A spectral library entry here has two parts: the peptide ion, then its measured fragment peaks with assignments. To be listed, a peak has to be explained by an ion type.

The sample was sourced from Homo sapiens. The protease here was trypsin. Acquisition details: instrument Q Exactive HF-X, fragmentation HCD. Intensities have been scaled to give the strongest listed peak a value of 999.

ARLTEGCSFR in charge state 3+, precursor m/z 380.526
84.05 / 224 (Imm-E-H2O)
86.10 / 999 (Imm-L/I)
102.06 / 356 (Imm-E)
120.08 / 198 (Imm-F)
175.12 / 225 (y_1+)
211.12 / 98 (b_2-NH3+)
228.15 / 93 (b_2+)
322.19 / 108 (y_2+)
341.23 / 44 (b_3+)
409.22 / 191 (y_3+)
424.26 / 109 (b_4-H2O+)
442.28 / 127 (b_4+)
512.23 / 69 (y_4+)
569.25 / 220 (y_5+)
571.32 / 65 (b_5+)
628.34 / 45 (b_6+)
Assignment confidence: almost certain